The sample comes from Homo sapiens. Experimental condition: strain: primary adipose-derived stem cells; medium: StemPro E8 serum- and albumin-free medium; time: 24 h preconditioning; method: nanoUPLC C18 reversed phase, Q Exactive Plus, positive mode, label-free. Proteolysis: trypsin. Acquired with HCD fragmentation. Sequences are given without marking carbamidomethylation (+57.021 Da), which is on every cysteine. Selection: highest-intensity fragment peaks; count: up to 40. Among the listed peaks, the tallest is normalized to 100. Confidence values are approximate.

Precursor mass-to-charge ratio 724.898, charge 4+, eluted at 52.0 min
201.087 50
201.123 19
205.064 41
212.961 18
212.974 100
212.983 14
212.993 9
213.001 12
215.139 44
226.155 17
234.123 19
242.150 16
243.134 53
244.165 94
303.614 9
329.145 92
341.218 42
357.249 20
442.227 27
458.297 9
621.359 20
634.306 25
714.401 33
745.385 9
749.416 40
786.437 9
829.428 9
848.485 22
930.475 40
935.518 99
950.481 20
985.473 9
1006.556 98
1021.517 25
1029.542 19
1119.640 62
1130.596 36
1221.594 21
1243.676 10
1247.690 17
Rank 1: (carb)-EVERGIIPNKNRAEQLASVQYTLPK, probability 0.90
Modifications: carbamylation on the N-terminus
Calculated mass: 2895.5567 Da
Explained intensity: 47%
Cleavages seen: 10 of 24
Protein match: Tight junction protein 1 (TJP1, Q07157)
Residues: 568-592
Species: Homo sapiens
Precursor neutral mass: 2895.563 Da
Order not fixed by the main ion series: E1-E14, P24-K25
Matched peaks: 226.16 y2-H2O+, 244.17 y2+, 329.15 int AEQ, 357.25 y3+, 442.23 int AEQL, 458.30 y4+, 621.36 y5+, 749.42 y6+, 848.49 y7+, 935.52 y8+, 1006.56 y9+, 1119.64 y10+, 1247.69 y11+